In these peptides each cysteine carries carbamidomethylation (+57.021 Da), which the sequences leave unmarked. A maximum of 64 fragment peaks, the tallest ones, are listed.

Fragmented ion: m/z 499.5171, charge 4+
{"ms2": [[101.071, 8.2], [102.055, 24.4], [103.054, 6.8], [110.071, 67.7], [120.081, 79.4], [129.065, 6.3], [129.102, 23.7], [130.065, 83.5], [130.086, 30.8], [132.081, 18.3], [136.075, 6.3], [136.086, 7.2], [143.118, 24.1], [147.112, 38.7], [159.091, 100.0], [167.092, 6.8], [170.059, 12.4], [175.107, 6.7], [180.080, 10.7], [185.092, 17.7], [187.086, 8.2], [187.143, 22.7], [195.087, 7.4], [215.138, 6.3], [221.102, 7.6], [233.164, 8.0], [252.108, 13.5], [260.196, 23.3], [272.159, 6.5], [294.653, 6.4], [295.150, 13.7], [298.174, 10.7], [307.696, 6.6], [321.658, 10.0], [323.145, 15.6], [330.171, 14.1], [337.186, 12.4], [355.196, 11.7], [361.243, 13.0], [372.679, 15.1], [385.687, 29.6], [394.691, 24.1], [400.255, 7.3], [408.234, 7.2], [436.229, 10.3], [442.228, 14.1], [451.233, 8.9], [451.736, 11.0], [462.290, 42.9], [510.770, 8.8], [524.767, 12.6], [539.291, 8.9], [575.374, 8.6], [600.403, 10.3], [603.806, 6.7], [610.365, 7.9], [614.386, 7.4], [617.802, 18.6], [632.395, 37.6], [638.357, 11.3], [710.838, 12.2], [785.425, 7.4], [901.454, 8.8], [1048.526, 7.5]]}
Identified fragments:
101.071 → a2
102.055 → immonium E
110.071 → immonium H
120.081 → immonium F
129.065 → b2
129.102 → y1-H2O
130.086 → y1-NH3
147.112 → y1
159.091 → immonium W
167.092 → int(GH-CO)
187.143 → int(TL-CO)
195.087 → int(GH)
215.138 → int(TL)
252.108 → int(NH)
260.196 → y2
272.159 → int(GLT)
295.150 → a4
307.696 → y6-H2O++
323.145 → b4
361.243 → y3
385.687 → b8-H2O++
394.691 → b8++
408.234 → a5
436.229 → b5
442.228 → b9-H2O++
451.233 → b9++
462.290 → y4
524.767 → b10++
575.374 → y5
614.386 → y6-H2O
617.802 → b11++
632.395 → y6
710.838 → b13++
901.454 → b9
1048.526 → b10
Suggested sequence: AGGHINHTLFWEGLTTIK
How sure: very high
Modifications: none
Calculated monoisotopic mass: 1994.0374 Da
Share of listed intensity explained: 67%
Source protein: Superoxide dismutase (Bm13778, A0A0K0IYY8)
Position in protein: 92-109
Measured neutral mass: 1994.039 Da
Cleavage: one end was not made by the enzyme

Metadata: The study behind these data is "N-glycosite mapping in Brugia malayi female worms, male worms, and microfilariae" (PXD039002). The sample was prepared from Brugia malayi. Sample details: material: microfilariae; time: microfilariae; treatment: PNGase F deglycosylation in 18O water; extract: total tryptic peptides (no enrichment). Proteolytic enzyme: trypsin. Instrument: Q Exactive (fragmentation by HCD).